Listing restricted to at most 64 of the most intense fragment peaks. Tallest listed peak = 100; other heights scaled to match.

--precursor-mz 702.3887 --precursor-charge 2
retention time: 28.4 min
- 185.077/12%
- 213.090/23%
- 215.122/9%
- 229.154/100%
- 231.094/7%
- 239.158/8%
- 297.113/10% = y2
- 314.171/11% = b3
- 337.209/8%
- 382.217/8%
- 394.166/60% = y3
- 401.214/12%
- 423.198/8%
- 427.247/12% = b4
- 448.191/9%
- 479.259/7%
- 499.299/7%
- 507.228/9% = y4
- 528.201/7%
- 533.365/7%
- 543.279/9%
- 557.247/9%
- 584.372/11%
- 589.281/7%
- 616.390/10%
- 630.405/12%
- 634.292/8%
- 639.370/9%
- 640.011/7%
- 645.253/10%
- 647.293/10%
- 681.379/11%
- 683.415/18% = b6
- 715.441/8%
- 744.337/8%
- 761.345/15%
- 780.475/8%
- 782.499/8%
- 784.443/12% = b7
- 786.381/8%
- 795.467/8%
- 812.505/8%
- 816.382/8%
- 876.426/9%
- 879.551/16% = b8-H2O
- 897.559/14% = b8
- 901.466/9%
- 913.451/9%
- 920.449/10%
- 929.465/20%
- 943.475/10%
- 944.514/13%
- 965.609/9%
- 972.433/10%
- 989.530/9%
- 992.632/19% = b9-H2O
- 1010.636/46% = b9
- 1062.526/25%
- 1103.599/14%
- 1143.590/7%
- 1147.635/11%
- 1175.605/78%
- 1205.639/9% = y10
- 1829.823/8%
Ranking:
1) VVDLKQTIIPDY, high
Modified residues: none | Formula: C65H106N14O20 | Precursor mass error: -5.6 ppm | Share of listed intensity explained: 26% | Backbone bonds with an ion: 8 of 11 | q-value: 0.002 | Neutral mass: 1402.763 Da | Residues the ladder does not order: K5-Q6, D11-Y12

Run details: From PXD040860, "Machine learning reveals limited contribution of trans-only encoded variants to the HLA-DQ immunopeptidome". Material from Homo sapiens was analysed. Sample details: run type: fraction series; strain: IHW09063; material: HLA-homozygous B lymphoblastoid cells; medium: RPMI with 15% fetal bovine serum and sodium pyruvate; extract: HLA-DQ-bound peptides (SPVL3 antibody affinity eluate); fraction: RP-HPLC fraction 22. No protease was used to prepare these peptides. These spectra were measured on TripleTOF 5600.